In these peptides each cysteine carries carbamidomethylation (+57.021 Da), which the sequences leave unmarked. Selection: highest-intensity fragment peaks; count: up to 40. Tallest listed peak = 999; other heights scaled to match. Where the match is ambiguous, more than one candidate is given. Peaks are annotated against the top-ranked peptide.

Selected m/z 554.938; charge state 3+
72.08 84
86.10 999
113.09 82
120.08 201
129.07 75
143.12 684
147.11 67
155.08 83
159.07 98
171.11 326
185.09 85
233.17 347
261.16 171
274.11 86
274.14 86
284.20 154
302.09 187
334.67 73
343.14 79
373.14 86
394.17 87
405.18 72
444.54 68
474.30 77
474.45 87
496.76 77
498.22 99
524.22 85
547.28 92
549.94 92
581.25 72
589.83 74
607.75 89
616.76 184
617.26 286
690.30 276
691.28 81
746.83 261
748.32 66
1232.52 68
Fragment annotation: y1 +K 147.11 | y10++ 581.25 | y11 +A 1232.52 | y11++ 616.76 | y12++ +F 690.30 | y13++ +I 746.83 | b2 +GI 171.11 | b3 +I 284.20 | y11-H2O++ 607.75 | a2 143.12 | int. IF-CO 233.17 | int. IF 261.16 | int. EDQ 373.14 | int. FAGE 405.18 | imm L/I 86.10 | imm F 120.08
Best hit: GIIFAGEDQGEHFDK (prob. 0.90)
PTMs: none; Formula: C74H107N19O25; Share of listed intensity explained: 64%; Bond coverage: 5 of 14; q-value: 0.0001; Measured neutral mass: 1661.792 Da; Order taken from the database: G1-I2, G6-D14

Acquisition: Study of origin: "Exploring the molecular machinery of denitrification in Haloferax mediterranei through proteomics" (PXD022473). Source organism: Haloferax mediterranei ATCC 33500. Sample details: strain: R-4 (ATCC 33500); material: membrane fraction (detergent micelles); genotype: wild type; treatment: anaerobic with 50 mM nitrate (denitrifying); time: 6 days anaerobic incubation; medium: 20% salt water with 0.5% yeast extract; extract: Triton X-100 solubilised membrane proteins; method: reversed-phase peptide LC, positive ESI QTOF, Auto MS/MS. The digest was prepared with trypsin. Fragmentation: CID.